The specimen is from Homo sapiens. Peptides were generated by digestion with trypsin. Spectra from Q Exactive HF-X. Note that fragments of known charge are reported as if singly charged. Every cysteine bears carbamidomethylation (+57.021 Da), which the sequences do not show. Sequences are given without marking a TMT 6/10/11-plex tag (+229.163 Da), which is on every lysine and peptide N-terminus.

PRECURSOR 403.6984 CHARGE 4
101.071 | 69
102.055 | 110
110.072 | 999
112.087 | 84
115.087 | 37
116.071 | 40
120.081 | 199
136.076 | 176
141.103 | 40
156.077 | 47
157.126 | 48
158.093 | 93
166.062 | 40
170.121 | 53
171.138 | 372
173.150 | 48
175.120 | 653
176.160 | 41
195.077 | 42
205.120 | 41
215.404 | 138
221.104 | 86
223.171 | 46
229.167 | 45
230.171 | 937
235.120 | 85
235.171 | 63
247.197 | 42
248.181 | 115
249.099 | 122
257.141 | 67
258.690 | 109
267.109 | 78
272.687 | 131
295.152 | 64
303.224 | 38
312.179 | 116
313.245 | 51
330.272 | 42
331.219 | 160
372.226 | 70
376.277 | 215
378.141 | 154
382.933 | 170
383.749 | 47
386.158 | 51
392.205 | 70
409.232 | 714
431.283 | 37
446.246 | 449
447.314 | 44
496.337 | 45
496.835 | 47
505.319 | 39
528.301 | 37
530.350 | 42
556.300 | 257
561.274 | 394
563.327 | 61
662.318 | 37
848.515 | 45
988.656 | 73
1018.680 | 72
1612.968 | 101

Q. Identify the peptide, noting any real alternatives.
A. TDDTQEHFPHR [99%]

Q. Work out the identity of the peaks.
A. 175.120 y1 | 312.179 y2 | 409.232 y3 | 205.120 y3^2 | 556.300 y4 | 331.219 b1 | 446.246 b2 | 561.274 b3 | 662.318 b4 | 158.093 y1-17 | 295.152 y2-17 | 392.205 y3-17 | 303.224 a1 | 235.120 int PH | 249.099 int EH-18 | 267.109 int EH | 101.071 imm. Q | 102.055 imm. E | 110.072 imm. H | 112.087 imm. R-17 | 120.081 imm. F | 230.171 intact tag

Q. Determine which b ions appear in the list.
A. b1, b2, b3 and b4.